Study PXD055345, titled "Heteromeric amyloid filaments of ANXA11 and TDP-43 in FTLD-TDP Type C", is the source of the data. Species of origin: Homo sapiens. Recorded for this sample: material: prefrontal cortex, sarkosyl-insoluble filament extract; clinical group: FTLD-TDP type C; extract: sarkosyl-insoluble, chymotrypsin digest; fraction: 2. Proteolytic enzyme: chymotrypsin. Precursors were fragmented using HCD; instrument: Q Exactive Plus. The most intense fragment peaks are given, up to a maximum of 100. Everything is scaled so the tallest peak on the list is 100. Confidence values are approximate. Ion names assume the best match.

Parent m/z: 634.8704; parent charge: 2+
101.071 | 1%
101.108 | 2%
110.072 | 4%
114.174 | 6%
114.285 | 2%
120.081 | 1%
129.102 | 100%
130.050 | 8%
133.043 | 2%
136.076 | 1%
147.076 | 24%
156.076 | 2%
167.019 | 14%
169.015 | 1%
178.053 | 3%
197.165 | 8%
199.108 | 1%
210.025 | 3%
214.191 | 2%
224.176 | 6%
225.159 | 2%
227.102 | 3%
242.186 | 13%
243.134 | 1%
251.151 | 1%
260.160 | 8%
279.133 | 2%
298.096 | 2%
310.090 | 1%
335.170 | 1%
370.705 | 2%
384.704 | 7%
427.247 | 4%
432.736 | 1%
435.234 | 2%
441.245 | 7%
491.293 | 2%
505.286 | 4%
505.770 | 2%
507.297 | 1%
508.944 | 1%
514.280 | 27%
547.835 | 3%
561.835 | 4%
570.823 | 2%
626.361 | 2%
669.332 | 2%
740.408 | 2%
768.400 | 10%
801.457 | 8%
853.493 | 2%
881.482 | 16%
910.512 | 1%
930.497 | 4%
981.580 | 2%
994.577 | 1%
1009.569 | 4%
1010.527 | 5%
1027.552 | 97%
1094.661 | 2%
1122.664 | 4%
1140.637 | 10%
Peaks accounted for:
mz,ion
101.071,imm Q
101.108,a1
130.050,y1-NH3
147.076,y1
199.108,int(PE-CO)
214.191,a2
224.176,b2-H2O
225.159,b2-NH3
227.102,int(PE)
242.186,b2
243.134,y2-NH3
260.160,y2
505.770,y9-NH3²⁺
514.280,y9²⁺
561.835,b10²⁺
570.823,y10²⁺
626.361,p-NH3²⁺
669.332,int(PETRGQ)
801.457,y7
910.512,b8
930.497,y8
981.580,a9
1009.569,b9
1010.527,y9-NH3
1027.552,y9
1094.661,a10
1122.664,b10
1140.637,y10
Shortlist:
1. KLPETRGQVLQ (0.98)
Modifications: none
Elemental formula: C55H97N17O17
Precursor error: +1.1 ppm
Share of listed intensity explained: 53%
Cleavages seen: 7 of 10
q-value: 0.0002
Organism: Homo sapiens
Residues the ladder does not order: T5-Q8